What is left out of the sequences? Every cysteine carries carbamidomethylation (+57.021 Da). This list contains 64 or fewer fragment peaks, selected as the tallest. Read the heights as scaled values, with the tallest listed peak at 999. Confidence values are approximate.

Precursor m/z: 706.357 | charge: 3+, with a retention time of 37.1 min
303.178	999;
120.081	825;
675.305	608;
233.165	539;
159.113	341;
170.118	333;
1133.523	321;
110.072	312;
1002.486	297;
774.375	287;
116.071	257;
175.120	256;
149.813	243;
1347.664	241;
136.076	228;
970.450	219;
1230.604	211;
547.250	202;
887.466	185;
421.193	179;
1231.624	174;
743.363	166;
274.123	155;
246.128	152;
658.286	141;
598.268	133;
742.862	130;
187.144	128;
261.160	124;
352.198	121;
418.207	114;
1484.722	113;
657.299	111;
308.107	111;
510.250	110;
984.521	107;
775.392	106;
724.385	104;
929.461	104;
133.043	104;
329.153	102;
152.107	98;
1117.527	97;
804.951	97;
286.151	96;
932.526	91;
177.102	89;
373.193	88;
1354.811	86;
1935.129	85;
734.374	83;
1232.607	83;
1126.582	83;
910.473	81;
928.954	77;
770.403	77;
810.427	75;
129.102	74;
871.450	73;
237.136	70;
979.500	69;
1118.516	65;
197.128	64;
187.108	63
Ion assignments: 175.120 is y(1) +R, 303.178 is y(2) +Q, 418.207 is y(3) +D, 547.250 is y(4) +E, 675.305 is y(5) +Q, 774.375 is y(6) +V, 887.466 is y(7) +L, 1002.486 is y(8) +D, 1133.523 is y(9) +M, 1347.664 is y(10) +K[hydroxyisobutyryl], 1484.722 is y(11) +H, 742.862 is y(11)^2, 928.954 is y(14)^2 +CLV, 261.160 is b(2) +IF, 421.193 is b(3) +C, 770.403 is b(6) +LVH, 1230.604 is b(9) +K[hydroxyisobutyryl]MD, 286.151 is y(2)-17, 657.299 is y(5)-18, 658.286 is y(5)-17, 329.153 is y(5)-18^2, 233.165 is a(2), 237.136 is int(VH), 246.128 is int(CL-28), 274.123 is int(CL), 308.107 is int(FC), 352.198 is int(HK[hydroxyisobutyryl]), 373.193 is int(CLV), 510.250 is int(CLVH), 598.268 is int(HK[hydroxyisobutyryl]MD), 110.072 is imm H, 120.081 is imm F, 133.043 is imm C(cam), 743.363 is y(11)^2 13C, 929.461 is y(14)^2 13C
Assignment: IFCLVHK[hydroxyisobutyryl]MDLVQEDQR
Probability correct: 0.90
Lower-ranked matches: nothing close
Mods: hydroxyisobutyrylation on K7 | Elemental formula: C92H149N25O28S2 | Intensity explained: 68% | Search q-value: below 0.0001

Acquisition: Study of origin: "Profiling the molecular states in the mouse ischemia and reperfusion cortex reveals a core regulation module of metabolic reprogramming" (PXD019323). The sample was taken from Mus musculus. Proteolysis was carried out with trypsin. Run on Q Exactive Plus, fragmented with HCD.